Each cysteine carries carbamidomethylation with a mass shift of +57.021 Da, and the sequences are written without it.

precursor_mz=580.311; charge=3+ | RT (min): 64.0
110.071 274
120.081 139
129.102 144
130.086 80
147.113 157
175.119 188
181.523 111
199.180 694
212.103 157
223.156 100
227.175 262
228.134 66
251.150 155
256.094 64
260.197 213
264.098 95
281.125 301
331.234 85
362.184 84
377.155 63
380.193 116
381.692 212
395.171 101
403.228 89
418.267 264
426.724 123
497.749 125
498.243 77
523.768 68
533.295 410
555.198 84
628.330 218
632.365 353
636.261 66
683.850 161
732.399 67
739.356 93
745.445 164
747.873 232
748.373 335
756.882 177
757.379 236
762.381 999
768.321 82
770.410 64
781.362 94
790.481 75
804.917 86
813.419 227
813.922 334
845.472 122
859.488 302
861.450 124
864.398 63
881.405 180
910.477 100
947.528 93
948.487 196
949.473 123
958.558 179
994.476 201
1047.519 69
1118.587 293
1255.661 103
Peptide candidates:
1. LLEQHCVNLVDSALK 0.99
Modifications: only the fixed ones
Chemical formula: C75H127N21O24S
Bonds covered: 13 of 14
Species: Toxoplasma gondii
Observed mass: 1737.911 Da
Stretches of unproven order: E3-Q4
Fragment ions: 110.071 = immonium H | 129.102 = y1-H2O | 130.086 = y1-NH3 | 147.113 = y1 | 199.180 = a2 | 227.175 = b2 | 228.134 = int(NL) | 260.197 = y2 | 331.234 = y3 | 377.155 = int(EQH-H2O) | 395.171 = int(EQH) | 418.267 = y4 | 533.295 = y5 | 555.198 = int(EQHC) | 628.330 = y11++ | 632.365 = y6 | 683.850 = y12-NH3++ | 745.445 = y7 | 747.873 = y13-H2O++ | 748.373 = y13-NH3++ | 756.882 = y13++ | 757.379 = y13++ M+1 | 781.362 = b6 | 813.419 = y14++ | 813.922 = y14++ M+1 | 859.488 = y8 | 958.558 = y9 | 994.476 = b8 | 1118.587 = y10

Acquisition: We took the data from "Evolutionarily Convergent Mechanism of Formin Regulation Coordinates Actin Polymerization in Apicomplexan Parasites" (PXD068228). Sampled organism(s): Toxoplasma gondii ME49. Enzyme used for proteolysis: trypsin. Acquisition instrument: Orbitrap Eclipse.